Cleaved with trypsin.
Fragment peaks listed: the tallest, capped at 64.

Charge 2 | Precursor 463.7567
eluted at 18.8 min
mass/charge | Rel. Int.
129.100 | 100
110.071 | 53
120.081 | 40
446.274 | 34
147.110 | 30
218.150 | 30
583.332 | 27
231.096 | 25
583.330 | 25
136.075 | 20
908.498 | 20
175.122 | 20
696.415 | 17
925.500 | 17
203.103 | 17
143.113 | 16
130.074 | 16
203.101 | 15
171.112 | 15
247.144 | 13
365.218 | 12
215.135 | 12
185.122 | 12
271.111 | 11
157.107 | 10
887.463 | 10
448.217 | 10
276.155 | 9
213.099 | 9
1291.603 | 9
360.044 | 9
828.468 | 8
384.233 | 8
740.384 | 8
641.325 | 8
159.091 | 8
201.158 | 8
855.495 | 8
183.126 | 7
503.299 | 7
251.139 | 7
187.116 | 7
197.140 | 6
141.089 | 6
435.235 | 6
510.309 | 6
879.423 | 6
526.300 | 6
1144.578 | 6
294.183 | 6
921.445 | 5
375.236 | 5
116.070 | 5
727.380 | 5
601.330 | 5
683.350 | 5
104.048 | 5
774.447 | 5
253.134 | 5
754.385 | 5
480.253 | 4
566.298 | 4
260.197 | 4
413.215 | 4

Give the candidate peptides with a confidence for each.
ETLHALSR, probability 0.98

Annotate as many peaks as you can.
y1 = 175.122; y3 = 375.236; y4 = 446.274; y5 = 583.332; y6 = 696.415; b2 = 231.096; y1-H2O = 157.107; y5-NH3 = 566.298; a2 = 203.103; imm(H) = 110.071

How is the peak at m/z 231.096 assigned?
The peak at m/z 231.096 is b2: the first 2 residues (ET), charge 1+.

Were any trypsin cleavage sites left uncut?
There are none.

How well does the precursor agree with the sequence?
With a calculated m/z of 463.7563, the error comes to +0.8 ppm.

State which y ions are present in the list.
y1, y3, y4, y5 and y6.